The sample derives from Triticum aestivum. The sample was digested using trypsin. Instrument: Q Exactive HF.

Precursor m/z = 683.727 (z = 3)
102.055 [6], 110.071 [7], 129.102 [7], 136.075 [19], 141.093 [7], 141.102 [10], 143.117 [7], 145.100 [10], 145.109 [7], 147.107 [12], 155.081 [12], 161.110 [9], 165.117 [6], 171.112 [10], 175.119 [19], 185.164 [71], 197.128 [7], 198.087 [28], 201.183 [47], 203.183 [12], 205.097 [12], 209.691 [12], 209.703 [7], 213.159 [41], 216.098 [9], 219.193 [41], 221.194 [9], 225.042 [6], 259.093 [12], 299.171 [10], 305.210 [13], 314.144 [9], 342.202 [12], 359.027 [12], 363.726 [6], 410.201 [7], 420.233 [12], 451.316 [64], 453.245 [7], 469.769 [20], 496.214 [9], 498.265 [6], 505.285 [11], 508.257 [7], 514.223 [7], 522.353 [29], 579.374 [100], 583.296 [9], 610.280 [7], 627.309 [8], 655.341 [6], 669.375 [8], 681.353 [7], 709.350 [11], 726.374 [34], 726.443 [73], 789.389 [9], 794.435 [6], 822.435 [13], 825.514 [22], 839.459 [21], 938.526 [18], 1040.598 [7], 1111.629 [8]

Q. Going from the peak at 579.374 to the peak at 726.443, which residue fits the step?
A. The residue matching the gap of 147.069 is phenylalanine (F), residue mass 147.068.

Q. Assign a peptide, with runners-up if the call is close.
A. VIEAGANALVAGSAVFGAK[iTRAQ8plex], probability 0.99

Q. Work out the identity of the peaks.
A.
m/z 102.055: imm E
m/z 143.117: int(VA-CO)
m/z 171.112: int(VA)
m/z 185.164: a2
m/z 198.087: int(AGS-H2O)
m/z 205.097: int(FG)
m/z 213.159: b2
m/z 216.098: int(AGS)
m/z 299.171: int(NAL)
m/z 305.210: tag ion
m/z 314.144: int(AGAN)
m/z 342.202: b3
m/z 363.726: y4++
m/z 451.316: y1
m/z 522.353: y2
m/z 579.374: y3
m/z 655.341: b7
m/z 709.350: b8-NH3
m/z 726.374: b8
m/z 726.443: y4
m/z 822.435: b9-NH3
m/z 825.514: y5
m/z 839.459: b9
m/z 938.526: b10
m/z 1040.598: y8
m/z 1111.629: y9

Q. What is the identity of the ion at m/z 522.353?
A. Ion: y2. m/z: 522.353. Corresponds to the last 2 residues (AK), charge 1+.

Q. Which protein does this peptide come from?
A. Ribulose-phosphate 3-epimerase (LOC123093298, W5E5Z3), residues 235 to 253 (other genes whose proteins hold it: 2).

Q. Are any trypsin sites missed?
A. Count: 0.

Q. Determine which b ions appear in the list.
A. b2, b3, b7, b8, b9 and b10.